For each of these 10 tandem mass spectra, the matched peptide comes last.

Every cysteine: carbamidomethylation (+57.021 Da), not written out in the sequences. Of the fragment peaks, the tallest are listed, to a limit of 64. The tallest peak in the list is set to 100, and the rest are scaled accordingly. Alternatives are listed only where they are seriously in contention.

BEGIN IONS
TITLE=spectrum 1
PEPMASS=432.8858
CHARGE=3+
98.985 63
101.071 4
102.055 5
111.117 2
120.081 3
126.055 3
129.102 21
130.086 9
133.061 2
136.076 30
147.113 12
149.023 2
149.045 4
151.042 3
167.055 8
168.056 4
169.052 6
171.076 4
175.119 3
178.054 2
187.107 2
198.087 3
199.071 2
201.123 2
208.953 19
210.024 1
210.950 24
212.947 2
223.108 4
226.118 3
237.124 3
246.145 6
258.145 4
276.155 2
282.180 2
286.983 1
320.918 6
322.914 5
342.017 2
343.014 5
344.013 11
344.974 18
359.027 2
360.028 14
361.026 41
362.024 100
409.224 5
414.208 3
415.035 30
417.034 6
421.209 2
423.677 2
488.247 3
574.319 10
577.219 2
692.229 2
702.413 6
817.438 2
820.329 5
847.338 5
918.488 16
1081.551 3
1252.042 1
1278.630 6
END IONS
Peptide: QSYTDKANIEK
Conf.: 99%
Other possibilities: none close
Mods: none
Calculated mass: 1295.6357 Da
Mass error: -0.1 ppm
Matched intensity: 23%
Species: Flavobacterium johnsoniae
Labelled peaks: 101.071: a1; 102.055: imm(E); 129.102: y1-H2O; 130.086: y1-NH3; 136.076: imm(Y); 147.113: y1; 198.087: b2-H2O; 199.071: b2-NH3; 258.145: y2-H2O; 276.155: y2; 409.224: y7^2; 574.319: y5; 577.219: b5-H2O; 702.413: y6; 817.438: y7; 918.488: y8; 1081.551: y9

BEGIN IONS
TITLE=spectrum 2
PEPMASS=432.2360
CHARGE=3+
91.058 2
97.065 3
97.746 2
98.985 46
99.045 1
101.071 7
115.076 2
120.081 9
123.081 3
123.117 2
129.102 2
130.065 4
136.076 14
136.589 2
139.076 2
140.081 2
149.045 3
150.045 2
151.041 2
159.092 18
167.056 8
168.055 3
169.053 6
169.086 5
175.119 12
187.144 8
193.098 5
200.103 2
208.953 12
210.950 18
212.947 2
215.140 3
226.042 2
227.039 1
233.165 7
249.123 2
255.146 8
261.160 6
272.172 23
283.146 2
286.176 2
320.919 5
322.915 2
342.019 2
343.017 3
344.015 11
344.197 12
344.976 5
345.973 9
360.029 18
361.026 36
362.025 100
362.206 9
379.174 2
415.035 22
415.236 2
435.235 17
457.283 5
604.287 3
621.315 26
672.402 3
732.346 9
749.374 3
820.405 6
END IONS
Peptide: IFTIAQWYPR
Conf.: 99%
Other possibilities: none close
Mods: none
Calculated mass: 1293.6870 Da
Mass error: -0.6 ppm
Matched intensity: 34%
Labelled peaks: 101.071: imm(Q); 120.081: imm(F); 136.076: imm(Y); 136.589: y2^2; 159.092: imm(W); 175.119: y1; 233.165: a2; 255.146: y2-NH3; 261.160: b2; 272.172: y2; 286.176: internal-TIA; 344.197: b3-H2O; 362.206: b3; 435.235: y3; 457.283: b4-H2O; 604.287: y4-NH3; 621.315: y4; 732.346: y5-NH3; 749.374: y5; 820.405: y6

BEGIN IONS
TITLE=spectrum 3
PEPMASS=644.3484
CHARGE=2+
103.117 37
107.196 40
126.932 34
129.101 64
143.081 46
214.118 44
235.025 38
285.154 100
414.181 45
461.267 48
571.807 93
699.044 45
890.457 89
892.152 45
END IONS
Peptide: AAAAIEEDNKKK
Conf.: 90%
Other possibilities: none close
Mods: none
Calculated mass: 1286.6830 Da
Mass error: -0.6 ppm
Matched intensity: 45%
Species: Flavobacterium johnsoniae
Labelled peaks: 129.101: y1-H2O; 143.081: b2; 214.118: b3; 285.154: b4; 890.457: y7

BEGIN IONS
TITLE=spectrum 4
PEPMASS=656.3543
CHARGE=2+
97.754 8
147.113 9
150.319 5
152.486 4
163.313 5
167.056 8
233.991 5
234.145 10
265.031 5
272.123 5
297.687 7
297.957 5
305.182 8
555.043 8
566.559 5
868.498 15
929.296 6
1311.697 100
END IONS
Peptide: AAETAHKVQAASK
Conf.: 90%
Other possibilities: none close
Mods: none
Calculated mass: 1310.6943 Da
Mass error: -0.2 ppm
Matched intensity: 67%
Labelled peaks: 147.113: y1; 234.145: y2; 272.123: b3; 305.182: y3; 868.498: y8; 1311.697: precursor

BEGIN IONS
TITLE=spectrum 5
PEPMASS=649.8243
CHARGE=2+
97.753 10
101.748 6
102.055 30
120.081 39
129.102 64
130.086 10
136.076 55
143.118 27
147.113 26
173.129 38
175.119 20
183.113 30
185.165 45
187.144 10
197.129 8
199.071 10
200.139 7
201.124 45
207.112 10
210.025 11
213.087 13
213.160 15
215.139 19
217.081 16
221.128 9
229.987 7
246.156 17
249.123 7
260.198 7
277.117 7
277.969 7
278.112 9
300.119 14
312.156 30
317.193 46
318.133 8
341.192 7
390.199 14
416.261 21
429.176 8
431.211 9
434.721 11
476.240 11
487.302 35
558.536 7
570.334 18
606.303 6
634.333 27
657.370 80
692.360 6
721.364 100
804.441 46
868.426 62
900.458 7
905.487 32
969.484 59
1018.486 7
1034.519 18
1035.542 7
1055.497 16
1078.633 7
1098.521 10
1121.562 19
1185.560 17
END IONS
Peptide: LSETFSM(+15.99)AVAAR
Conf.: 99%
Other possibilities: none close
Mods: oxidation on M7
Calculated mass: 1297.6336 Da
Mass error: +0.3 ppm
Matched intensity: 65%
Labelled peaks: 102.055: imm(E); 120.081: imm(F); 173.129: a2; 175.119: y1; 183.113: b2-H2O; 199.071: internal-SE-H2O; 201.124: b2; 217.081: internal-SE; 221.128: internal-TF-CO; 246.156: y2; 249.123: internal-TF; 312.156: b3-H2O; 317.193: y3; 416.261: y4; 431.211: b4; 434.721: y8^2; 476.240: y9-H2O^2; 487.302: y5; 570.334: y6-CH4SO; 634.333: y6; 657.370: y7-CH4SO; 721.364: y7; 804.441: y8-CH4SO; 868.426: y8; 905.487: y9-CH4SO; 969.484: y9; 1034.519: y10-CH4SO; 1098.521: y10; 1121.562: y11-CH4SO; 1185.560: y11

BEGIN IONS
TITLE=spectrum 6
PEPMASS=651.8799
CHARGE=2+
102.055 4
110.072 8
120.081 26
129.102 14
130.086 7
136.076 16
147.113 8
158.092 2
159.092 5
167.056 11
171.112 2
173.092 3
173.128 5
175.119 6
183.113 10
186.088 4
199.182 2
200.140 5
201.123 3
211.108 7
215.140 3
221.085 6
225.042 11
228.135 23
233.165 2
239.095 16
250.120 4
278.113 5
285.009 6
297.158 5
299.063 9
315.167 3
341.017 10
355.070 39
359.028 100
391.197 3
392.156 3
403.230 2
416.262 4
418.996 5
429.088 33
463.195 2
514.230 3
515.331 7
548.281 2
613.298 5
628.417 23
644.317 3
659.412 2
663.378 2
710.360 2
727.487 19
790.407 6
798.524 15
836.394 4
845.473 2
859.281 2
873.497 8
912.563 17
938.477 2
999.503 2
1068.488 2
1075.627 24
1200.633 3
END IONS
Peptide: LNYNAVIVQIR
Conf.: 99%
Other possibilities: none close
Mods: none
Calculated mass: 1301.7456 Da
Mass error: -0.2 ppm
Matched intensity: 30%
Labelled peaks: 136.076: imm(Y); 158.092: y1-NH3; 175.119: y1; 200.140: a2; 211.108: b2-NH3; 228.135: b2; 391.197: b3; 392.156: internal-NYN; 416.262: y3; 463.195: internal-NYNA; 515.331: y4; 628.417: y5; 727.487: y6; 798.524: y7; 912.563: y8; 1075.627: y9

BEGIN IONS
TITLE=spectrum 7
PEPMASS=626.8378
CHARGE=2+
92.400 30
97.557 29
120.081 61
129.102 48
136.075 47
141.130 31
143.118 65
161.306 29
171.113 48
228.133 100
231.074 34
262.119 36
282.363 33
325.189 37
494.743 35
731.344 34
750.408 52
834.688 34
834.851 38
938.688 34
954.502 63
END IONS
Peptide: GLGAGFGINYVGK
Conf.: 90%
Other possibilities: none close
Mods: none
Calculated mass: 1251.6612 Da
Mass error: -0.1 ppm
Matched intensity: 57%
Species: Flavobacterium johnsoniae
Labelled peaks: 120.081: imm(F); 129.102: y1-H2O; 136.075: imm(Y); 143.118: a2; 171.113: b2; 228.133: b3; 262.119: internal-GFG; 750.408: y7; 954.502: y9

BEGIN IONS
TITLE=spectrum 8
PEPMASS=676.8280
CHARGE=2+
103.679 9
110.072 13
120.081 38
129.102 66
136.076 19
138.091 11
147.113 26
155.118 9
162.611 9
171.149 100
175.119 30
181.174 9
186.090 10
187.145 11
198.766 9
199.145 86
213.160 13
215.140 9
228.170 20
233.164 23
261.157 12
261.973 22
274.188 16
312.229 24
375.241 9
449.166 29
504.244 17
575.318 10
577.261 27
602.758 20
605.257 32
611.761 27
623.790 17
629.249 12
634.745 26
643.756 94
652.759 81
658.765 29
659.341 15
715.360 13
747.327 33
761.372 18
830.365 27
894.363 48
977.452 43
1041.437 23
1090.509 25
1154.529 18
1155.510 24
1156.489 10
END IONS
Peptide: VVLFM(+15.99)NEENGGK
Conf.: 99%
Other possibilities: none close
Mods: oxidation on M5
Calculated mass: 1351.6442 Da
Mass error: -2.0 ppm
Matched intensity: 39%
Labelled peaks: 120.081: imm(F); 129.102: y1-H2O; 147.113: y1; 171.149: a2; 199.145: b2; 261.157: y3; 312.229: b3; 504.244: y5; 747.327: y7; 830.365: y8-CH4SO; 894.363: y8; 1041.437: y9; 1154.529: y10

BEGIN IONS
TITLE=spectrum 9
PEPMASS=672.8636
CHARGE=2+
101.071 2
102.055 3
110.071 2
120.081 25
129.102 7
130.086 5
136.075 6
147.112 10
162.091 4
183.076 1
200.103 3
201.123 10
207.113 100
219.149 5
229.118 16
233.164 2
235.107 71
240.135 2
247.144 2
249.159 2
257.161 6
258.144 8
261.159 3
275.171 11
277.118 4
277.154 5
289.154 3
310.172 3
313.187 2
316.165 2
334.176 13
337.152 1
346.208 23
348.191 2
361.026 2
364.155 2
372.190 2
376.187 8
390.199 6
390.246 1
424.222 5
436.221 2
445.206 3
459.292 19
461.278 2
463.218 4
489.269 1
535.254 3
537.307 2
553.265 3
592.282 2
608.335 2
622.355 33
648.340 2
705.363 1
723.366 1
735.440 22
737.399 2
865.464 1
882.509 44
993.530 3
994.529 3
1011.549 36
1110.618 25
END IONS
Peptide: SFVEFLYLAQK
Conf.: 99%
Other possibilities: none close
Mods: none
Calculated mass: 1343.7125 Da
Mass error: +0.1 ppm
Matched intensity: 94%
Labelled peaks: 101.071: imm(Q); 102.055: imm(E); 120.081: imm(F); 129.102: y1-H2O; 130.086: y1-NH3; 136.075: imm(Y); 147.112: y1; 200.103: internal-AQ; 201.123: internal-VE-CO; 207.113: a2; 219.149: internal-FV-CO; 229.118: internal-VE; 233.164: internal-FL-CO; 235.107: b2; 247.144: internal-FV; 249.159: internal-LY-CO; 257.161: y2-H2O; 258.144: y2-NH3; 261.159: internal-FL; 275.171: y2; 277.118: internal-EF; 277.154: internal-LY; 313.187: internal-LAQ; 316.165: b3-H2O; 334.176: b3; 346.208: y3; 348.191: internal-YLA; 372.190: internal-EFL-H2O; 376.187: internal-FVE; 390.199: internal-EFL; 424.222: internal-FLY; 445.206: b4-H2O; 459.292: y4; 461.278: internal-LYLA; 463.218: b4; 489.269: internal-VEFL; 537.307: internal-FLYL; 553.265: internal-EFLY; 592.282: b5-H2O; 622.355: y5; 705.363: b6-H2O; 723.366: b6; 735.440: y6; 882.509: y7; 993.530: y8-H2O; 994.529: y8-NH3; 1011.549: y8; 1110.618: y9

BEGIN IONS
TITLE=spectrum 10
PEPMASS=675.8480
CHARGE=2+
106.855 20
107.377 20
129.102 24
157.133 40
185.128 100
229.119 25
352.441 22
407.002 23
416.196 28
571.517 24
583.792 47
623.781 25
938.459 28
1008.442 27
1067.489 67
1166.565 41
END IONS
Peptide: IAVEENQEYKK
Conf.: 90%
Other possibilities: none close
Mods: none
Calculated mass: 1349.6827 Da
Mass error: -0.9 ppm
Matched intensity: 66%
Labelled peaks: 129.102: y1-H2O; 157.133: a2; 185.128: b2; 229.119: internal-VE; 583.792: y9^2; 938.459: y7; 1067.489: y8; 1166.565: y9

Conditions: Species of origin: Flavobacterium johnsoniae. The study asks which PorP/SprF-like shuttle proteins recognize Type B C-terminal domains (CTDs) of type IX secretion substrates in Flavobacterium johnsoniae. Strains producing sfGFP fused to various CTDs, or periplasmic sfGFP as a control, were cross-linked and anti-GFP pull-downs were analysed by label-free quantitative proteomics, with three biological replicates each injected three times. The enzyme used for digestion was trypsin. The data come from Q Exactive Plus. Fragment peaks have been charge-reduced to 1+ wherever their charge could be determined.